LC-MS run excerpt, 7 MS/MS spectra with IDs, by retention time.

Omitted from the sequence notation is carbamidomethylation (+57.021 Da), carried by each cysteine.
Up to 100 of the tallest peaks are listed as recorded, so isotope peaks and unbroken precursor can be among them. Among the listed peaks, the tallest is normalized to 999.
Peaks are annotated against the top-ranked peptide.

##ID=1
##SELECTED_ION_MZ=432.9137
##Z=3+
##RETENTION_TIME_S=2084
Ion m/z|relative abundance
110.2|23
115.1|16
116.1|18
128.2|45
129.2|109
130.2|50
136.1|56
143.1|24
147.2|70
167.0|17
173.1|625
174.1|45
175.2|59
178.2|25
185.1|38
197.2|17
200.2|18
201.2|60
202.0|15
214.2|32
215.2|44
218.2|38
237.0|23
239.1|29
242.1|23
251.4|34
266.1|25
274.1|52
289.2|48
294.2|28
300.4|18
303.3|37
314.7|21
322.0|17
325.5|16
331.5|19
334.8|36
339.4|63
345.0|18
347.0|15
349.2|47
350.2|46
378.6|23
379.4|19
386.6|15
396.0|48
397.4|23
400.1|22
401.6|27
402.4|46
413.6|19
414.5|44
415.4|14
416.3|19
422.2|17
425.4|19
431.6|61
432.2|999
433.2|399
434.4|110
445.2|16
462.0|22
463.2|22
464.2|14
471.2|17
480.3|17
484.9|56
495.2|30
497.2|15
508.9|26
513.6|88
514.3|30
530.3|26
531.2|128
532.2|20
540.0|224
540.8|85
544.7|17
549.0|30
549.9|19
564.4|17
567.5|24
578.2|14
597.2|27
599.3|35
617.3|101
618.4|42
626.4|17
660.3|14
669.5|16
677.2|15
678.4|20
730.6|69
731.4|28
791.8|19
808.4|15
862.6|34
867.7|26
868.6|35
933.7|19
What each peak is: y_1-H2O at 129.2; y_1 at 147.2; a_2 at 173.1; b_2 at 201.2; y_2 at 218.2; y_3 at 289.2; y_4 at 402.4; y_9 2+ at 484.9; y_5 at 530.3; b_10-H2O 2+ at 531.2; y_10-H2O 2+ or b_10 2+ at 540.0; y_6 at 617.3; y_6 iso1 at 618.4; y_7 at 730.6
Peptide call: SLQTHLSQLAAK
Match confidence: 99%
Formula: C56H97N17O18
Cleavages seen: 9 of 11
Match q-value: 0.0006

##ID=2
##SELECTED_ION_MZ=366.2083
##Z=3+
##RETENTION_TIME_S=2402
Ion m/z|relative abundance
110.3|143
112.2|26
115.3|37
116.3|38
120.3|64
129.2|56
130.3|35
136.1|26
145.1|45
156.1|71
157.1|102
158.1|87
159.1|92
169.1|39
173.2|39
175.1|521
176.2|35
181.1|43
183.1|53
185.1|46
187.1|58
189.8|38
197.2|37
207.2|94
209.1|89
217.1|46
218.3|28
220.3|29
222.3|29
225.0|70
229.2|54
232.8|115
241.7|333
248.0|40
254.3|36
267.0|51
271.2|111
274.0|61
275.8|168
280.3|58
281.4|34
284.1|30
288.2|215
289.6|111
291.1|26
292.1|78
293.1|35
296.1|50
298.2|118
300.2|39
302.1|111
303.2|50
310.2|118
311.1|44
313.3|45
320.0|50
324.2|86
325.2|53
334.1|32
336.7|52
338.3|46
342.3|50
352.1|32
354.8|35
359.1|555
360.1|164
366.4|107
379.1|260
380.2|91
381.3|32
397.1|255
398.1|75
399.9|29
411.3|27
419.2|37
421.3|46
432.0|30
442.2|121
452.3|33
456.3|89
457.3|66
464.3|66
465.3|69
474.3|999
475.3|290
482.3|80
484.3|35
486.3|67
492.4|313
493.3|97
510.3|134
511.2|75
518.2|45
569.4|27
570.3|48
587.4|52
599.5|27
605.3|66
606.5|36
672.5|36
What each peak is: y_1-H2O at 157.1; y_1 at 175.1; y_2-NH3 at 271.2; y_2 at 288.2; b_3 at 310.2; y_3 at 359.1; y_3 iso1 at 360.1; b_4-H2O at 379.1; b_4-H2O iso1 at 380.2; b_4 at 397.1; b_4 iso1 at 398.1; y_4-H2O at 456.3; y_4 at 474.3; y_4 iso1 at 475.3; b_5 at 510.3; y_5 at 587.4
Peptide call: TAHSLIDAIR
Match confidence: 99%
Formula: C47H81N15O15
Cleavages seen: 7 of 9
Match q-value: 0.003
From protein: UDP-N-acetylenolpyruvoylglucosamine reductase (murB, A9VWV7)

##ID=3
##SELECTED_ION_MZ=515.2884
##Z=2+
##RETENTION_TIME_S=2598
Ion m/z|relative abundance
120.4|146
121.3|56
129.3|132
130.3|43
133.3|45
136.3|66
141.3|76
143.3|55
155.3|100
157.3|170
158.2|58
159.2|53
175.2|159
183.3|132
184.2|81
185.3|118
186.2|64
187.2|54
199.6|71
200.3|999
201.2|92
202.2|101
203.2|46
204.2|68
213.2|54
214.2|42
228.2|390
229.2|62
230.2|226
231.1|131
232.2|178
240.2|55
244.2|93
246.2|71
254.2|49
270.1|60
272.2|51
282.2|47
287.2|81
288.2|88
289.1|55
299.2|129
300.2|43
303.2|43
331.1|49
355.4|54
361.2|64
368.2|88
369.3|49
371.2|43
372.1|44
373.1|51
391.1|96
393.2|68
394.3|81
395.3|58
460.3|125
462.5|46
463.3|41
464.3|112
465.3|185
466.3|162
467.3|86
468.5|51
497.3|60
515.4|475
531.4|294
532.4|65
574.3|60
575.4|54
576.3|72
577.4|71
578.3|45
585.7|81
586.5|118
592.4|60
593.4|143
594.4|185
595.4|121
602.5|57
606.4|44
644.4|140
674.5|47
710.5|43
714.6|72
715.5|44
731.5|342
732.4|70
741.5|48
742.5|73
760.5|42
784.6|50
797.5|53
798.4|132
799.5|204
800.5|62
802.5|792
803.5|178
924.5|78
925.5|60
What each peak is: y_1-H2O at 157.3; y_1 at 175.2; a_2 at 200.3; b_2 at 228.2; y_2 at 232.2; b_3-NH3 at 282.2; b_3 at 299.2; y_3 at 361.2; b_4-H2O at 368.2; y_4 at 460.3; y_5 at 531.4; y_5 iso1 at 532.4; y_6 at 644.4; y_7 at 731.5; y_7 iso1 at 732.4; y_8-H2O at 784.6; b_8 at 798.4; y_8 at 802.5; y_8 iso1 at 803.5
Peptide call: NIASLAVEGR
Match confidence: 99%
Formula: C43H76N14O15
Cleavages seen: 8 of 9
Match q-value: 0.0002

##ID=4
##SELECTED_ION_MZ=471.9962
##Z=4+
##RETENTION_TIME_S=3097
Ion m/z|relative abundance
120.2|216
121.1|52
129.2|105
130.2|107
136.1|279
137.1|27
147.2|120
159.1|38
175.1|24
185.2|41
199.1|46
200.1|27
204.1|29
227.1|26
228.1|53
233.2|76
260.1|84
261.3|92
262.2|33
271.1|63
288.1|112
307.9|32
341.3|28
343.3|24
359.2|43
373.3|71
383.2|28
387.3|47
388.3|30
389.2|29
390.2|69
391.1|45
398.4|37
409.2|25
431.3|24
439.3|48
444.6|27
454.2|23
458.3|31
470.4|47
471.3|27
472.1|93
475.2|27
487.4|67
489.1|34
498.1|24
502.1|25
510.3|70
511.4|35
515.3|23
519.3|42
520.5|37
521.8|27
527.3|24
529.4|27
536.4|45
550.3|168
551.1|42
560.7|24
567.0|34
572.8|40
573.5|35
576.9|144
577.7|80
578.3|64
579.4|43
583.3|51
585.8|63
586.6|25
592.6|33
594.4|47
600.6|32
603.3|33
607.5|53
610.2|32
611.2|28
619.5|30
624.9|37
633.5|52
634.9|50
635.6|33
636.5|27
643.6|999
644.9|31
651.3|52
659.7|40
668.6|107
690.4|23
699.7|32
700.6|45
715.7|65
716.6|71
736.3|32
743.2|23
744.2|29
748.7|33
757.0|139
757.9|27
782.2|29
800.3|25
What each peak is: y_1-H2O at 129.2; imm. Y at 136.1; y_1 at 147.2; y_2 or a_2 at 260.1; b_2 at 288.1; y_3 at 373.3; b_3 at 387.3; y_4 at 487.4; b_4 or b_8 2+ at 550.3; b_9-H2O 2+ at 576.9; b_10 2+ at 643.6; y_11 2+ at 668.6; b_12 2+ at 757.0
Peptide call: MRVYYDRDADLNLIK
Match confidence: 99%
Formula: C83H133N23O25S
Cleavages seen: 7 of 14
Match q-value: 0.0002
From protein: Ketol-acid reductoisomerase (NADP(+)) (ilvC, A9VZF3)

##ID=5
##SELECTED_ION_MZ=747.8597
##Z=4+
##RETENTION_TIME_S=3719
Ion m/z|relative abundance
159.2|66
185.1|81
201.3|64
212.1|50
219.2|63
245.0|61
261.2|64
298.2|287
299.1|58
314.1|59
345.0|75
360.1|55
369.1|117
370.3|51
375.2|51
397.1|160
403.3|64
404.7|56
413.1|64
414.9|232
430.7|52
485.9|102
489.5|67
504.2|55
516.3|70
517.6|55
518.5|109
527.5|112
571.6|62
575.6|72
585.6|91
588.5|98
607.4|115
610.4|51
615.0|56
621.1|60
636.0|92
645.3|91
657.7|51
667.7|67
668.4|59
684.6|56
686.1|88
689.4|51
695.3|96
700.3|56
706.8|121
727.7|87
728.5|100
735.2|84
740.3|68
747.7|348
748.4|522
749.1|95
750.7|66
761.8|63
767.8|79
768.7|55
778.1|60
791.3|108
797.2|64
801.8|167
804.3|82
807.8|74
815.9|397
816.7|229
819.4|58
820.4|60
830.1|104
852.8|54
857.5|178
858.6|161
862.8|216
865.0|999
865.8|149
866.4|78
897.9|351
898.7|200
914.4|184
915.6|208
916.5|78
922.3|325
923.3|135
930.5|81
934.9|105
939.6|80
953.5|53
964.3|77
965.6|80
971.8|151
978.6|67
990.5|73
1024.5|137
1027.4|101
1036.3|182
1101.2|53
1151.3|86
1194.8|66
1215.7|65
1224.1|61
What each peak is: b_2 at 185.1; b_3 at 298.2; b_4 at 397.1; y_8 2+ at 414.9; y_13 3+ at 485.9; y_13 2+ at 727.7; y_22 3+ at 815.9; y_15 2+ at 857.5; y_23 3+ at 865.0; y_24 3+ at 897.9; y_16 2+ at 922.3; y_17 2+ at 971.8; y_18 2+ at 1036.3; y_20 2+ at 1151.3; y_21 2+ at 1194.8
Peptide call: SPLVFGSTEEVECVGKYYDGRQPSAGR
Match confidence: 99%
Formula: C129H198N36O44S
Cleavages seen: 12 of 26
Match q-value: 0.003
From protein: Fructose-1,6-bisphosphatase class 1 (fbp, A9W1C8)

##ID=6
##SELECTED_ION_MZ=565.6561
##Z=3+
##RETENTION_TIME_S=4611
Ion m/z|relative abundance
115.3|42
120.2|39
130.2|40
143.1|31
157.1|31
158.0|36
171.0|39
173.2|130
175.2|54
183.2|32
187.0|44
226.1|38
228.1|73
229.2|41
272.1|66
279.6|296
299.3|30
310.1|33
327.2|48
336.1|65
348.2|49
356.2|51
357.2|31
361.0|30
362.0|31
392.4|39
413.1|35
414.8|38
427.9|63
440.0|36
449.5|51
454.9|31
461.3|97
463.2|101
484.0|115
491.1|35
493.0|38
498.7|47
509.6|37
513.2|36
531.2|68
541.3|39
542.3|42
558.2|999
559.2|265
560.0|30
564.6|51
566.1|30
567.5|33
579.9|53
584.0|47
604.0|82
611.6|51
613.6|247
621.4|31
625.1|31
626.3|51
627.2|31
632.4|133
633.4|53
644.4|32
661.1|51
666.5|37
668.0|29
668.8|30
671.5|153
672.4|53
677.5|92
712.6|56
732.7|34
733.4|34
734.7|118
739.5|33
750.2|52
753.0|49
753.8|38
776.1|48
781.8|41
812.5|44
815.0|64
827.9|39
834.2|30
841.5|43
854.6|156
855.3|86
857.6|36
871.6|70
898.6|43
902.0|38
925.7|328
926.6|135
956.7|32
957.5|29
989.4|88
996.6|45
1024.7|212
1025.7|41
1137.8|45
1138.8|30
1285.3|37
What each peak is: b_2 at 143.1; y_1 at 175.2; y_5 2+ at 279.6; b_8 2+ at 427.9; y_4 at 461.3; b_9 2+ at 463.2; y_5-NH3 at 541.3; y_5 at 558.2; y_5 iso1 at 559.2; y_6 at 671.5; y_6 iso1 at 672.4; b_7 at 739.5; y_15 2+ at 812.5; y_8 at 841.5; b_8 at 854.6; b_9 at 925.7; b_9 iso1 at 926.6; y_9 at 956.7; b_10 at 1024.7; b_10 iso1 at 1025.7; b_11 at 1137.8; b_11 iso1 at 1138.8
Peptide call: AAVRDLIDAVLPQTGR
Match confidence: 99%
Formula: C73H127N23O23
Cleavages seen: 9 of 15
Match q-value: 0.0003
From protein: GTPase/ATPase (meaB, Q8RPA0)

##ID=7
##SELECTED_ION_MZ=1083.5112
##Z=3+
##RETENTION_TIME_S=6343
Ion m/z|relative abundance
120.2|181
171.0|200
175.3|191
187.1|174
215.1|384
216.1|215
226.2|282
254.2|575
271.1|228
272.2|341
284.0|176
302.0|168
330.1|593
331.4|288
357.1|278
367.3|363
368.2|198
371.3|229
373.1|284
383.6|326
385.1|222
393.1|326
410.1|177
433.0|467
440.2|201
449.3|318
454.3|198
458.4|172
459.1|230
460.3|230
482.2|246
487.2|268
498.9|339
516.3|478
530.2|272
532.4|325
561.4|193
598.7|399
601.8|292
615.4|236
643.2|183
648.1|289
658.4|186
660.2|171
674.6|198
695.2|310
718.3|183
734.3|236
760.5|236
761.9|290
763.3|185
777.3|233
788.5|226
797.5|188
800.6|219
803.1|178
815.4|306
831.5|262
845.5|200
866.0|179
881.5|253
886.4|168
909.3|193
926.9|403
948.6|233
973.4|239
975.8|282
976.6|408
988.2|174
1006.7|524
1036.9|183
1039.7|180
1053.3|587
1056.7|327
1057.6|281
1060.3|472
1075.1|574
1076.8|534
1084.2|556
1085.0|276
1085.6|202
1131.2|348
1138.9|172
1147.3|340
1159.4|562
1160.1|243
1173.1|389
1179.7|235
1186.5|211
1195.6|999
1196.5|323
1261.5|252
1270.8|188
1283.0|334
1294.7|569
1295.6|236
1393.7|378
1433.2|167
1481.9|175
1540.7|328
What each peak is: imm. F at 120.2; b_2 at 171.0; y_1 at 175.3; b_3-H2O at 254.2; b_3 at 272.2; b_4-H2O at 367.3; b_4 at 385.1; y_3 at 393.1; b_5-H2O at 482.2; y_4 at 530.2; y_12 2+ at 648.1; a_7 at 658.4; b_8-H2O at 815.4; y_17 2+ at 926.9; y_18 2+ at 1006.7; y_29 3+ at 1060.3; y_21 2+ at 1159.4; y_11 at 1195.6; y_11 iso1 at 1196.5; y_12 at 1294.7; y_12 iso1 at 1295.6; y_13 at 1393.7; y_14 at 1540.7
Peptide call: AVTIDADFVGFTCPDVFVVGYGMDAAHAFR
Match confidence: 99%
Formula: C148H214N36O43S2
Cleavages seen: 14 of 29
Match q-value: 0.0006
From protein: Hypoxanthine phosphoribosyltransferase (hpt, A0A2N9AQD2)

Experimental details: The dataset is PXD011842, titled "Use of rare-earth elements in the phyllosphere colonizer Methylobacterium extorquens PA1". This one is from Methylorubrum extorquens PA1. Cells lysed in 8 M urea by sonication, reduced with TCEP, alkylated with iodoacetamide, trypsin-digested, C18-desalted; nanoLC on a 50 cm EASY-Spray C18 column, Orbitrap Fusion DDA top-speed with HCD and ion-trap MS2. Sample details: strain: PA1; material: bacterial cells. The peptides result from digestion with trypsin. Mass spectrometer Orbitrap Fusion, fragmentation HCD. The fragment scans are low resolution (about ±0.5 m/z).